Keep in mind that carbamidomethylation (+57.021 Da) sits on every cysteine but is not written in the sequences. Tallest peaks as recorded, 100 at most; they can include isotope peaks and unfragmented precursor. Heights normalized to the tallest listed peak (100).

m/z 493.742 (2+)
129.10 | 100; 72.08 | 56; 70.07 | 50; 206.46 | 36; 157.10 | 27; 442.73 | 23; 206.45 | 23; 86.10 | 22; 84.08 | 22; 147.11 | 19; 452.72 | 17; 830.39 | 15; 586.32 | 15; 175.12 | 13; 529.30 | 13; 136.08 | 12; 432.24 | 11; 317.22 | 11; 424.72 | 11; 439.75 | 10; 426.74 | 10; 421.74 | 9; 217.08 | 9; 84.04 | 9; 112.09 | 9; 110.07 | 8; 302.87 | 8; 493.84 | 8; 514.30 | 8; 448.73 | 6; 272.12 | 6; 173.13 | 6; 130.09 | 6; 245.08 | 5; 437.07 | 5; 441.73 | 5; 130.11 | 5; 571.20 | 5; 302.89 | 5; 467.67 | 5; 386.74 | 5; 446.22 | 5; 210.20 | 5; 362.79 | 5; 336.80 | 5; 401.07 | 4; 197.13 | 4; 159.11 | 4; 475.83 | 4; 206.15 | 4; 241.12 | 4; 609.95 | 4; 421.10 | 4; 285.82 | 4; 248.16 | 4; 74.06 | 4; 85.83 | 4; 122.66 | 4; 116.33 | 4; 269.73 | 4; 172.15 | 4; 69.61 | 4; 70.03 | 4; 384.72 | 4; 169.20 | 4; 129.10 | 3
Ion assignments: y1 +K at 147.11, y3 +GL at 317.22, y4 +N[Deamidated] at 432.24, y5 +P at 529.30, y6 +G at 586.32, y8 +DE at 830.39, b2 +GV at 157.10, b3 +D at 272.12, y1-NH3 at 130.09, a2 at 129.10, int. DE-CO at 217.08, int. DE at 245.08, imm. P at 70.07, imm. V at 72.08, imm. E-H2O at 84.04, imm. K-NH3 at 84.08, imm. L/I at 86.10, a2 M+1 at 130.11
Putative peptide: GVDEGPN[Deamidated]GLK (firm, 99%)
Cleavages seen: 7 of 9 | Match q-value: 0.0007 | Protein match: Glycerol-3-phosphate dehydrogenase [NAD(+)], cytoplasmic (Gpd1, P13707) | Location: 121-130 | Residues the ladder does not order: G1-V2, G8-L9

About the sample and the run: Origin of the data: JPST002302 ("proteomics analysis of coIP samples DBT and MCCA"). Sampled organism(s): Mus musculus. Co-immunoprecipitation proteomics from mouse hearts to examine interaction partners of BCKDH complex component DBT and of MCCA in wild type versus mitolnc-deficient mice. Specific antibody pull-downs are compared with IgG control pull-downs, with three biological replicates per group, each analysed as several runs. Conditions of this sample: treatment: anti-DBT antibody pull-down. Protease: trypsin. Measured on Q Exactive (HCD).